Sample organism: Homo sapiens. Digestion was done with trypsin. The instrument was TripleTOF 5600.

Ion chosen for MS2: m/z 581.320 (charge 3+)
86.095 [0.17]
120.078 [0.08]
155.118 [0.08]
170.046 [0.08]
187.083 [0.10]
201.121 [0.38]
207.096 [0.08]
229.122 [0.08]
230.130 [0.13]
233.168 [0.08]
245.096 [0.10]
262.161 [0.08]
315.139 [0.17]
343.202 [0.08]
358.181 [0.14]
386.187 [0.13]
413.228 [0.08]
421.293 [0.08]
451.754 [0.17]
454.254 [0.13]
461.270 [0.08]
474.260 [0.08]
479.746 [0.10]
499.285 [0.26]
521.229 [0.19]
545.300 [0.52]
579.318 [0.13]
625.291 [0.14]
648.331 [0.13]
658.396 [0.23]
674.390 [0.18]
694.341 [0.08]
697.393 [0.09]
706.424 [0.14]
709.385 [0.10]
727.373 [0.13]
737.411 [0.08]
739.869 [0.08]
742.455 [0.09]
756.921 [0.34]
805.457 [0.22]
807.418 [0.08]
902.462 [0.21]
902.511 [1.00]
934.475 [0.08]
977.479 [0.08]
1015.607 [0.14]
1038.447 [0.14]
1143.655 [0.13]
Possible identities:
  DLIAWQIPFLAEGIR 0.90
Formula: C83H128N20O21
Calculated mass: 1740.9563 Da
Share of listed intensity explained: 43%
Protein: Dedicator of cytokinesis protein 1 (DOCK1, Q14185)
Residues: 1566-1580
Organism: Homo sapiens
Matched peaks:
86.095 [0.17] (imm(L/I))
120.078 [0.08] (imm(F))
155.118 [0.08] (?)
170.046 [0.08] (?)
187.083 [0.10] (?)
201.121 [0.38] (a2)
207.096 [0.08] (?)
229.122 [0.08] (b2)
230.130 [0.13] (?)
233.168 [0.08] (?)
245.096 [0.10] (?)
262.161 [0.08] (?)
315.139 [0.17] (?)
343.202 [0.08] (?)
358.181 [0.14] (?)
386.187 [0.13] (?)
413.228 [0.08] (?)
421.293 [0.08] (?)
451.754 [0.17] (y8++)
454.254 [0.13] (?)
461.270 [0.08] (?)
474.260 [0.08] (y4)
479.746 [0.10] (?)
499.285 [0.26] (?)
521.229 [0.19] (?)
545.300 [0.52] (y5)
579.318 [0.13] (?)
625.291 [0.14] (?)
648.331 [0.13] (?)
658.396 [0.23] (y6)
674.390 [0.18] (?)
694.341 [0.08] (?)
697.393 [0.09] (?)
706.424 [0.14] (?)
709.385 [0.10] (?)
727.373 [0.13] (b6)
737.411 [0.08] (?)
739.869 [0.08] (?)
742.455 [0.09] (?)
756.921 [0.34] (?)
805.457 [0.22] (y7)
807.418 [0.08] (?)
902.462 [0.21] (?)
902.511 [1.00] (y8)
934.475 [0.08] (?)
977.479 [0.08] (?)
1015.607 [0.14] (y9)
1038.447 [0.14] (?)
1143.655 [0.13] (y10)